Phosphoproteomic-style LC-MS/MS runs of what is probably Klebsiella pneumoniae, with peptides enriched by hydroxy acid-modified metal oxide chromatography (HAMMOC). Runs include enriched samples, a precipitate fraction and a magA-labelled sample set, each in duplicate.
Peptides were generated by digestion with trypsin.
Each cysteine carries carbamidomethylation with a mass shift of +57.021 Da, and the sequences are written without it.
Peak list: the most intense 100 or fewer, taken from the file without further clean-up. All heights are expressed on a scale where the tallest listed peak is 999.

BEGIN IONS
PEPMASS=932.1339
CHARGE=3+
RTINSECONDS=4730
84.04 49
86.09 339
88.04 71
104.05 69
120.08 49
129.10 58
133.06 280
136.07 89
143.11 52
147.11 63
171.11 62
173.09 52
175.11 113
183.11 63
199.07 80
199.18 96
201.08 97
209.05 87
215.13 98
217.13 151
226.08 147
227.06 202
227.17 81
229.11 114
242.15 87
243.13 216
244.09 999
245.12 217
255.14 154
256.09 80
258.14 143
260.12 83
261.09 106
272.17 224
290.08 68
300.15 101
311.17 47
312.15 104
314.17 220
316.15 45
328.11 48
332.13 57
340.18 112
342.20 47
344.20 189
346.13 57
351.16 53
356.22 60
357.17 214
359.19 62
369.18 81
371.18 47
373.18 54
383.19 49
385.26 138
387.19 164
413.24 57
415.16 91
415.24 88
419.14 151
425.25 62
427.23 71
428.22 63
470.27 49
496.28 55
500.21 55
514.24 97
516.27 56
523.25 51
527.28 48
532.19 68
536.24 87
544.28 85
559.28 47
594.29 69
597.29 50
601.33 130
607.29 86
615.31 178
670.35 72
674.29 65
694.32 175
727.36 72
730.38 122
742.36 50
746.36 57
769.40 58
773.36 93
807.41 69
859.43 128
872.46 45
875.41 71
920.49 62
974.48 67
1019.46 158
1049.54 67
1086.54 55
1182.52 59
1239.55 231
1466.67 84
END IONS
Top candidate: AGIPFVAEAMEVLGGIGYCEESELPR
Probability: 0.90
Competing matches: none
Formula: C123H192N30O40S2
Error: +15.9 ppm
Share of listed intensity explained: 18%
Residues the ladder does not order: A1-I3, P4-L13, G14-I16, S22-E23
Assigned peaks:
m/z 175.11: y1
m/z 272.17: y2
m/z 385.26: y3
m/z 601.33: y5
m/z 730.38: y6
m/z 859.43: y7
m/z 1019.46: y8
m/z 1182.52: y9
m/z 1239.55: y10
m/z 1466.67: y13
m/z 242.15: b3
m/z 255.14: y2-17
m/z 496.28: y4-18
m/z 357.17: y6-17^2